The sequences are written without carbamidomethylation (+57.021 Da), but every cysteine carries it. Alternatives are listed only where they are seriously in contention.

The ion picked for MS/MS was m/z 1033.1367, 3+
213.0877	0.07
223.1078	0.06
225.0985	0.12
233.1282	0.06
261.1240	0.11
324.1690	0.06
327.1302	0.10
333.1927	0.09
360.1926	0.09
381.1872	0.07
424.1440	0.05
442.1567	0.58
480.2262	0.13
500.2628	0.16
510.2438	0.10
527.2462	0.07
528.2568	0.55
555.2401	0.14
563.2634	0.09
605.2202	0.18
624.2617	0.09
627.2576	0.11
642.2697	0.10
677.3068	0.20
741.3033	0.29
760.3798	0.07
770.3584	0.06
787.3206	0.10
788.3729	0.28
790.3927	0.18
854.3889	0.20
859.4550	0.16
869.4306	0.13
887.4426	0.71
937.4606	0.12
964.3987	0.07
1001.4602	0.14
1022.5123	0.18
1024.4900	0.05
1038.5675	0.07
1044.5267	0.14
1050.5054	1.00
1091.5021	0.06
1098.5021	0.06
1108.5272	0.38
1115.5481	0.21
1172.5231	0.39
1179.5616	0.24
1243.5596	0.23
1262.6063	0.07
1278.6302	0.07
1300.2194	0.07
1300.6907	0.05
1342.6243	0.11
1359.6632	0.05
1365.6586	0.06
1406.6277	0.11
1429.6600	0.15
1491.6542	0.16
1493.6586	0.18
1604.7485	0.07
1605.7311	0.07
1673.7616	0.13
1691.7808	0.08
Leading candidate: HSVGFPYVYPDNDLSYAGNFLNM(ox)M(ox)WK [99%]
Mods: oxidation on M23 and oxidation on M24 | Monoisotopic mass: 3096.3786 Da | Share of listed intensity explained: 82% | Cleavages seen: 18 of 25 | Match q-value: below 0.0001 | Neutral mass: 3096.388 Da | Stretches of unproven order: H1-S2, P6-Y7, P10-D13, G18-N19, W25-K26
Explained peaks:
  1050.5054 b9
  887.4426 b8
  442.1567 int(PDND)
  528.2568 b5
  1172.5231 y9
  1108.5272 y9-CH4SO
  741.3033 y5
  788.3729 b7
  1179.5616 y10-CH4SO
  1243.5596 y10
  854.3889 y6
  677.3068 y5-CH4SO
  1022.5123 a9
  790.3927 y6-CH4SO
  1493.6586 y12
  500.2628 a5
  1491.6542 b13
  1429.6600 y12-CH4SO
  1001.4602 y7
  555.2401 int(PDNDL)
  869.4306 b8-H2O
  1673.7616 b15-H2O
  480.2262 y3
  937.4606 y7-CH4SO
  225.0985 b2
  1342.6243 y11-CH4SO
  1406.6277 y11
  261.1240 int(PY)
  627.2576 y4
  510.2438 b5-H2O
  327.1302 int(PDN)
  642.2697 int(PDNDLS)
  360.1926 int(PYV)
  333.1927 y2
  563.2634 y4-CH4SO
  1691.7808 b15
  1604.7485 b14
  760.3798 a7
  213.0877 int(PD)
  381.1872 b4
  770.3584 b7-H2O
  324.1690 b3
  233.1282 int(PY-CO)

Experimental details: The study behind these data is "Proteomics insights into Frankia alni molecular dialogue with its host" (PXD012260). Sampled organism(s): Frankia alni ACN14a. Recorded for this sample: strain: ACN14a. Protease for the digest: trypsin. Instrument | Q Exactive.